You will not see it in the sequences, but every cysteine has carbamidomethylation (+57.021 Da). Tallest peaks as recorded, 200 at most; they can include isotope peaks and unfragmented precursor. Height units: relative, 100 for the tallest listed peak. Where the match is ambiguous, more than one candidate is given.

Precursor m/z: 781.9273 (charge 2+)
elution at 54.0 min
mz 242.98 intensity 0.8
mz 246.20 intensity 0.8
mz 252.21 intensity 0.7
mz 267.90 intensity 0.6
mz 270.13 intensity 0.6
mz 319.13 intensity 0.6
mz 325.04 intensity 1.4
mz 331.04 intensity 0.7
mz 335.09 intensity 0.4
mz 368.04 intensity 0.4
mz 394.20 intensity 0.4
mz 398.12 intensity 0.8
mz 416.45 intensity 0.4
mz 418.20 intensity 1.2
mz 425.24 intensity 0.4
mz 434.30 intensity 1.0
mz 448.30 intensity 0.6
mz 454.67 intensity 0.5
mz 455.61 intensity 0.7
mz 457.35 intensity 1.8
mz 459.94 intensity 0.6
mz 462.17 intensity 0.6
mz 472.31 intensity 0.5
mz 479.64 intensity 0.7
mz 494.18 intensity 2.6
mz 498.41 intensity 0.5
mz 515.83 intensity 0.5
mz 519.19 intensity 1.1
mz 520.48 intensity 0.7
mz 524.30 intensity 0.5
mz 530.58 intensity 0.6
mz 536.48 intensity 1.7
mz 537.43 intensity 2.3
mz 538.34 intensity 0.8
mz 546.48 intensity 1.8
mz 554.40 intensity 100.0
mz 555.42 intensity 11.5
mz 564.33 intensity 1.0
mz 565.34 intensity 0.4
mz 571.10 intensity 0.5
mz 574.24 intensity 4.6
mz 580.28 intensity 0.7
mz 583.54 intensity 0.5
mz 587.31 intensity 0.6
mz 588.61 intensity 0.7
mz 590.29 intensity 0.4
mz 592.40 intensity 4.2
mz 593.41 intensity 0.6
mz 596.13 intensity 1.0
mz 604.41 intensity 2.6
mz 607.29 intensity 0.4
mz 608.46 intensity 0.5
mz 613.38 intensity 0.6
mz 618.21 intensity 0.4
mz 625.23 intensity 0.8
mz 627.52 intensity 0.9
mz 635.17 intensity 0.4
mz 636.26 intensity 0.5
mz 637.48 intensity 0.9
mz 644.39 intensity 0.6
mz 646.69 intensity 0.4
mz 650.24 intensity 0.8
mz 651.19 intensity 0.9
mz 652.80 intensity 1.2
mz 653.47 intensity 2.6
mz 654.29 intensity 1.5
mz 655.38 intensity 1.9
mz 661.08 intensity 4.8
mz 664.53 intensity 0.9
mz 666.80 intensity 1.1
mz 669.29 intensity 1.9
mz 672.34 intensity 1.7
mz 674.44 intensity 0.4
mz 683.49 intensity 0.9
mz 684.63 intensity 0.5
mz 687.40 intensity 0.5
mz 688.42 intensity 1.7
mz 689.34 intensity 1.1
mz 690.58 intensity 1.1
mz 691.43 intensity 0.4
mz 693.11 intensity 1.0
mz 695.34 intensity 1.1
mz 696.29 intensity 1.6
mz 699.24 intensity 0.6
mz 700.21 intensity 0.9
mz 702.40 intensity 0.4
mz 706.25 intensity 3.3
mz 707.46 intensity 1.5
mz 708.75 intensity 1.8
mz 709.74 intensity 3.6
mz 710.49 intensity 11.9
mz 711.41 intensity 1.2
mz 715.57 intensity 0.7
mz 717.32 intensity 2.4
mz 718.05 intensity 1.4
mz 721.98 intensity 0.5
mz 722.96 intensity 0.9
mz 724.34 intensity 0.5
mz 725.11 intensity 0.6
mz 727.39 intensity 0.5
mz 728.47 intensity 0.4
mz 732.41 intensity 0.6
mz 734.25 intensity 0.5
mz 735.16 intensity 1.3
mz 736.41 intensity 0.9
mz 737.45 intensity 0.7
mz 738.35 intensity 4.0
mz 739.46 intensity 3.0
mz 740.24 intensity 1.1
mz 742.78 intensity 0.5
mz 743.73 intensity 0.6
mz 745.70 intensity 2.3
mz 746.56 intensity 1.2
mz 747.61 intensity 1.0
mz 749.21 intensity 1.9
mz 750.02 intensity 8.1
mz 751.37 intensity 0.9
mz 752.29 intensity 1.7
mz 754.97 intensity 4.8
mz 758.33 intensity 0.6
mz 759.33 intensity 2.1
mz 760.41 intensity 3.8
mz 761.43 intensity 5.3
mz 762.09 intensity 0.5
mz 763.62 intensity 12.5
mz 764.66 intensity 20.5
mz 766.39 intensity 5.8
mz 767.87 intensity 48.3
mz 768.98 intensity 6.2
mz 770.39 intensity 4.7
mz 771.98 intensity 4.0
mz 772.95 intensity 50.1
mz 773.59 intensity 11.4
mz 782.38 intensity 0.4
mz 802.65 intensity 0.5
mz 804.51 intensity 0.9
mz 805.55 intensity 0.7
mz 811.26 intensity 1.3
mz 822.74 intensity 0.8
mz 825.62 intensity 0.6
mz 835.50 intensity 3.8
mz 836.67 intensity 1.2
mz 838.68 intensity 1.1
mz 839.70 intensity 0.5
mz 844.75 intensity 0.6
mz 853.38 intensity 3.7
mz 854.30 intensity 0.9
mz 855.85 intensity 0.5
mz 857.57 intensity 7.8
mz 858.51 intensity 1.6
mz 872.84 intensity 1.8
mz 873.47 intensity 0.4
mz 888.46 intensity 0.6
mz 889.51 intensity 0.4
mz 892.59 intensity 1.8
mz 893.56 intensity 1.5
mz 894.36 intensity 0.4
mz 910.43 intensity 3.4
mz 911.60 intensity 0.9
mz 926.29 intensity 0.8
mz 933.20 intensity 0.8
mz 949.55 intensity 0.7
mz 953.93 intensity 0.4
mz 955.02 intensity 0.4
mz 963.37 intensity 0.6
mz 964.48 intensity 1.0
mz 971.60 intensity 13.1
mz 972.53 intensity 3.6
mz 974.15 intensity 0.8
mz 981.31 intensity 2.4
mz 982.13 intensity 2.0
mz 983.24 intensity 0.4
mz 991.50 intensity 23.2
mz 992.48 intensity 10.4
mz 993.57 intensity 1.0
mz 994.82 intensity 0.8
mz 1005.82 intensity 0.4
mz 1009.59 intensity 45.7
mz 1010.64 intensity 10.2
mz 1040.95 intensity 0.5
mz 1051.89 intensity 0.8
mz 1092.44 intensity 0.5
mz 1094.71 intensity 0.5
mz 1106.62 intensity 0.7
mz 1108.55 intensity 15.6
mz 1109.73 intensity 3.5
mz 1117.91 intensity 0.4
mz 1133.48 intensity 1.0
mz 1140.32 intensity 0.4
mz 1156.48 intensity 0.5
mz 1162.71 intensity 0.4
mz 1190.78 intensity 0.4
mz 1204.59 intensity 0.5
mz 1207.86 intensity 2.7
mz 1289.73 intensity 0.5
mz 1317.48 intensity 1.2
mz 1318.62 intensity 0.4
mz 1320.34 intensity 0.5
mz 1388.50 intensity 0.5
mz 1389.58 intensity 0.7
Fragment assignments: 554.40: y5+, 653.47: y6+, 710.49: y7+, 857.57: y8+, 971.60: y9+, 1108.55: y10+, 1207.86: y11+, 604.41: y11++, 661.08: y12++, 592.40: b5+, 910.43: b8+, 1009.59: b9+, 537.43: y5-NH3+, 835.50: b7-H2O+, 991.50: b9-H2O+, 772.95: parent-H2O++, 538.34: y5-NH3+ isotope, 555.42: y5+ isotope, 593.41: b5+ isotope, 654.29: y6+ isotope, 711.41: y7+ isotope, 836.67: b7-H2O+ isotope, 858.51: y8+ isotope, 911.60: b8+ isotope, 972.53: y9+ isotope, 992.48: b9-H2O+ isotope, 1010.64: b9+ isotope, 1109.73: y10+ isotope
Best match: ELLVHNFGVPPNAR
Reliability: 99%
Not ruled out: none
Modified residues: none
Calculated monoisotopic mass: 1561.8365 Da
Error: +2.3 ppm
Backbone bonds with an ion: 8 of 13
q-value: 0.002
Protein: Ribosome biogenesis protein BRX1 (BRX1, Q08235)
Precursor neutral mass: 1561.840 Da
Stretches of unproven order: E1-L2, P10-R14

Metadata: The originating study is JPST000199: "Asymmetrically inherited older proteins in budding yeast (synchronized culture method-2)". The biological source of the sample is Saccharomyces cerevisiae. Sample conditions: run type: fraction series; material: mother cells; time: one synchronized cell cycle from virgin G1 cells; fraction: 15. The digesting enzyme was trypsin. The instrument in this experiment was LTQ Orbitrap. Fragment tolerance: 0.5 m/z.